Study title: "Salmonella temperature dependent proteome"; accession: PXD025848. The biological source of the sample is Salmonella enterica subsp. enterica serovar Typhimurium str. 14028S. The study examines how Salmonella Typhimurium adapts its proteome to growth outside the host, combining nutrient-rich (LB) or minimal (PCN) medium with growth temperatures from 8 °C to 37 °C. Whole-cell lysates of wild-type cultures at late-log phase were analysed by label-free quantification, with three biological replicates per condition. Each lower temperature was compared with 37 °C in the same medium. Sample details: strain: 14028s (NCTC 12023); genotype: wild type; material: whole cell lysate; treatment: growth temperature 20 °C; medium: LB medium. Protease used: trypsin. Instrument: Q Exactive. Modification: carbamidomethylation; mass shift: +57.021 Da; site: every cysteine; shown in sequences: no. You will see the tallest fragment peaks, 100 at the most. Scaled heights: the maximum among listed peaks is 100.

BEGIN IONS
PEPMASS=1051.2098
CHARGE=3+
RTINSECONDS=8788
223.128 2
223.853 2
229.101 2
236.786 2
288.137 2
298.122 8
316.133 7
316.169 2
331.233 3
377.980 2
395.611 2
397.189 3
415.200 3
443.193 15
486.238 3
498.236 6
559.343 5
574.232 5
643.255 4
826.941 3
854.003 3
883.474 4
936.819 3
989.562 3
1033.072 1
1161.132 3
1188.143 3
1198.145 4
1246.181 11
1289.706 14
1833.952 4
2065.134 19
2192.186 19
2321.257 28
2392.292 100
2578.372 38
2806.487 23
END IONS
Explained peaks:
m/z 331.233: y3
m/z 559.343: y5
m/z 826.941: y15^2+
m/z 883.474: y16^2+
m/z 989.562: y18^2+
m/z 2065.134: y19
m/z 1033.072: y19^2+
m/z 2321.257: y21
m/z 1161.132: y21^2+
m/z 2392.292: y22
m/z 1246.181: y23^2+
m/z 2578.372: y24
m/z 1289.706: y24^2+
m/z 2806.487: y26
m/z 443.193: b4
m/z 574.232: b5
m/z 1188.143: y22-NH3^2+
m/z 643.255: b6-H2O
m/z 415.200: a4
m/z 229.101: int. PM
m/z 298.122: int. PMS-H2O
m/z 316.133: int. PMS
m/z 486.238: int. PMSVA
Peptide call: [Gln->pyro-Glu]-QYAPMSVAQQSLVLFAAERGYLADVELAK (90%)
Molecular formula: C143H223N35O43S | Theoretical neutral mass: 3150.6060 Da | Precursor mass error: +0.5 ppm | Bonds covered: 12 of 28 | Stretches of unproven order: Q1-A3, L12-V13, F15-D24, V25-E26, L27-K29